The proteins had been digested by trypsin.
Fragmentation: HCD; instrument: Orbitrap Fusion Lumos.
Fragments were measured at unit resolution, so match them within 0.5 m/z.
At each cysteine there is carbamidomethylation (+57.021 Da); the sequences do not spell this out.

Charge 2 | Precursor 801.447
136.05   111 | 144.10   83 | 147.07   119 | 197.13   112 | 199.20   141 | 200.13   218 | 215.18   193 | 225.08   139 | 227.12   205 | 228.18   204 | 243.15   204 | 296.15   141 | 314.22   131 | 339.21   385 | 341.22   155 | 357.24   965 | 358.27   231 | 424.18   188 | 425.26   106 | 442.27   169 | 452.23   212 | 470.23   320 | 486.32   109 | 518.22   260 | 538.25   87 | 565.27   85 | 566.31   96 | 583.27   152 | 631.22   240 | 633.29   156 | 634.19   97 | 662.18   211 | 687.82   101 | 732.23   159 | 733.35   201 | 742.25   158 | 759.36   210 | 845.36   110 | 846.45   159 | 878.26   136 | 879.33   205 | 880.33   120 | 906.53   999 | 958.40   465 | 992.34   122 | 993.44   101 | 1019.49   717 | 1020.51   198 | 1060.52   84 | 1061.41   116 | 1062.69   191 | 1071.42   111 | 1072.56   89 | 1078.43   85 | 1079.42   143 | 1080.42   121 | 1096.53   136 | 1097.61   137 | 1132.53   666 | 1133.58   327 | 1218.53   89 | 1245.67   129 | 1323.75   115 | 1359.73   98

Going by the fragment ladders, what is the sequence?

Neutral mass 1600.879 Da (precursor m/z 801.447, 2+).

y series | from C-terminus | start H2O + H+ (19.018):
y1 147.07: +128.05 = K/Q
y(n) 518.22: +371.15 = a stretch that the mass alone does not identify
y(n) 631.22: +113.00 = L/I
y(n) 759.36: +128.14 = K/Q
y(n) 906.53: +147.17 = F
y(n) 1019.49: +112.96 = L/I
y(n) 1132.53: +113.04 = L/I
y(n) 1245.67: +113.14 = L/I
y(n) 1359.73: +114.06 = N
Delta mass, final y ion to intact peptide (MH+): 242.16 = perhaps E + L/I, or K/Q + N (order unknown)

Beginning at a proton (1.007), read the b ions from the N-terminus:
b2 243.15: +242.14 = perhaps E + L/I, or K/Q + N (order unknown)
b3 357.24: +114.09 = N
b4 470.23: +112.99 = L/I
b5 583.27: +113.04 = L/I

Putting the steps together: <242.14>NLLLF(K/Q)L<371.15>(K/Q). This is not a full sequence. Any L could be I.

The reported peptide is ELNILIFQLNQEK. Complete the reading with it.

242.14 = EL (calculated 242.127)
371.15 = NQE (calculated 371.144)
Calculated mass 1600.882 Da; observed 1600.879 Da.

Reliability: 0.99
Peak annotations:
y1	147.07
a2	215.18
b2-H2O	225.08
b2	243.15
b3-H2O	339.21
b3	357.24
b3 isotope	358.27
a4	442.27
b4-H2O	452.23
b4	470.23
y4	518.22
b5-H2O	565.27
b5-NH3	566.31
b5	583.27
y5	631.22
y6	759.36
y7	906.53
y8	1019.49
y8 isotope	1020.51
y9	1132.53
y9 isotope	1133.58
y10	1245.67
y11	1359.73